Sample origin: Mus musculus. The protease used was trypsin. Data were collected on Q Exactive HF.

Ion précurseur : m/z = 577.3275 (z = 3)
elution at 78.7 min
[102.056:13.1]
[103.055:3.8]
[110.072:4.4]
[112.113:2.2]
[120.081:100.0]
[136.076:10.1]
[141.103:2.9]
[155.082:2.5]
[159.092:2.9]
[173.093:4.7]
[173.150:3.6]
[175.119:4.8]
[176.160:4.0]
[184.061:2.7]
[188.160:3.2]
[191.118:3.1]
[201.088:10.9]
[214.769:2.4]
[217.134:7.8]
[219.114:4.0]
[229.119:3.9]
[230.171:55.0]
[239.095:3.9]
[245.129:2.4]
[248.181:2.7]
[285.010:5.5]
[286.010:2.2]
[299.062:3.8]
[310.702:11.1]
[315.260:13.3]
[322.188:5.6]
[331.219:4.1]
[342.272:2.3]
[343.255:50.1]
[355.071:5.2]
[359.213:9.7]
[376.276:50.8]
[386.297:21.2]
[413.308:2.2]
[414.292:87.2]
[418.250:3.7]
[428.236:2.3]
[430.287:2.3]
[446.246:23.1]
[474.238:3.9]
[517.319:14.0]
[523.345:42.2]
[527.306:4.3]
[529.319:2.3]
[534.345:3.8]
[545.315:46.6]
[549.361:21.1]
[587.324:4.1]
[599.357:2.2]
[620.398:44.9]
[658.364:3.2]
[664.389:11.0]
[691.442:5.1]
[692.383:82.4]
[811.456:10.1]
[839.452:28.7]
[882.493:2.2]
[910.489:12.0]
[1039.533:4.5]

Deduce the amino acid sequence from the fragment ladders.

Precursor m/z 577.3275, charge 3+, neutral mass 1728.961 Da.

y ladder (C-terminus first), start = water + proton (19.018):
y1 376.276: +357.258 = K(+229.16)
y2 523.345: +147.069 = F
y3 620.398: +97.053 = P
y4 691.442: +71.044 = A
From the final y ion to the full peptide (MH+): 1038.53 = a gap of unknown composition

b ions, from the N-terminus, starting at a proton (1.007):
b1 359.213: +358.206 = E with the terminal +229.16
b2 446.246: +87.033 = S
b3 545.315: +99.069 = V
b4 692.383: +147.068 = F
b5 839.452: +147.069 = F
b6 910.489: +71.037 = A
b7 1039.533: +129.044 = E

Peptide match [TMT6plex]-ESVFFAEAPFK[TMT6plex]; calc. mass 1728.949 Da.

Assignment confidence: 0.99
Matched peaks:
imm(E) 102.056
imm(F) 120.081
int AE-CO 173.093
int FA-CO 191.118
int AE 201.088
int PF-CO 217.134
int FA 219.114
intact tag 230.171
int PF 245.129
y3²⁺ 310.702
a1 331.219
b1 359.213
y1 376.276
a2 418.250
b2-H2O 428.236
b2 446.246
a3 517.319
y2 523.345
b3-H2O 527.306
b3 545.315
y3 620.398
a4 664.389
y4 691.442
b4 692.383
a5 811.456
b5 839.452
a6 882.493
b6 910.489
b7 1039.533